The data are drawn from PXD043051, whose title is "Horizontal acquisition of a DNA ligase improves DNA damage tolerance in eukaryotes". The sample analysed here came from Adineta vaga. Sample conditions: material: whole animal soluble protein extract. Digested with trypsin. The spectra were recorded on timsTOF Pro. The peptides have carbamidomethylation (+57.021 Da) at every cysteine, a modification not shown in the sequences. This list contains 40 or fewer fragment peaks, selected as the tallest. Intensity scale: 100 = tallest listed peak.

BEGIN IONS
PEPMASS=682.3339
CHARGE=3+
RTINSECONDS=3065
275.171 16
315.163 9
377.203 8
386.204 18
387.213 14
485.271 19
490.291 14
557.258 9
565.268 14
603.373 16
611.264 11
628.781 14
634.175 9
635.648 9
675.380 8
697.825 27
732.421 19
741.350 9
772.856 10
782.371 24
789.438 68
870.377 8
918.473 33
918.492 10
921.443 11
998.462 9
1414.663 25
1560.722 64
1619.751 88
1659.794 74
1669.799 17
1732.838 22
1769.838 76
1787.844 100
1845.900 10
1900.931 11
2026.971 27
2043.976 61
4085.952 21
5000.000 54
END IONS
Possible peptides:
#1 SGLQVFHDNEEGEIIETK - very high, 99%
Mods: none | Molecular formula: C88H137N23O33 | Precursor error: +2.4 ppm | Bonds covered: 11 of 17 | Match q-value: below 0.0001 | Measured neutral mass: 2043.980 Da | Order not fixed by the main ion series: S1-G2, F6-N9, E16-K18
Annotation:
1787.844 y(15)
1769.838 y(15)-H2O
1659.794 y(14)
789.438 y(7)
1560.722 y(13)
918.473 y(8)
485.271 b(5)
732.421 y(6)
386.204 b(4)
603.373 y(5)
628.781 b(11) 2+
490.291 y(4)
1900.931 y(16)
998.462 b(9)
377.203 y(3)